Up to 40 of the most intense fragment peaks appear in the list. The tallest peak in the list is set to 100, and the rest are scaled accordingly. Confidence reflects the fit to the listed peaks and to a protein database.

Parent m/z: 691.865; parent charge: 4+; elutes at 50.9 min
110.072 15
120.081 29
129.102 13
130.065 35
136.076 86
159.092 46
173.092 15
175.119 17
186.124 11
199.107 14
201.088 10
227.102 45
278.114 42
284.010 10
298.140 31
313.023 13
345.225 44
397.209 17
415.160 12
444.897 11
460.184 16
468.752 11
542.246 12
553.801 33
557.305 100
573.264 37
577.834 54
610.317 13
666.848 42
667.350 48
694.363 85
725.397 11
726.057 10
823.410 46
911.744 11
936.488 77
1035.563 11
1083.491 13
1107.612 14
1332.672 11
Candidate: (+43.01)-EKRGYVKAGLWTPEAVIEHPDAVR
Probability: 90%
Calculated mass: 2763.4456 Da
Cleavages seen: 9 of 23
Species: Homo sapiens
Order taken from the database: E1-T12, P13-E14, P20-D21, A22-V23
Interpreted peaks: 175.119 = y1 | 345.225 = y3 | 557.305 = y5 | 694.363 = y6 | 823.410 = y7 | 936.488 = y8 | 468.752 = y8(2+) | 1035.563 = y9 | 553.801 = y10(2+) | 1332.672 = y12 | 666.848 = y12(2+) | 444.897 = y12(3+) | 173.092 = int(EA-CO) | 199.107 = int(TP) | 201.088 = int(EA) | 227.102 = int(PE) | 298.140 = int(PEA) | 397.209 = int(PEAV) | 110.072 = immonium H | 136.076 = immonium Y | 159.092 = immonium W | 667.350 = y12(2+)+i

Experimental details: The sample is from Homo sapiens. Fragmentation method: HCD.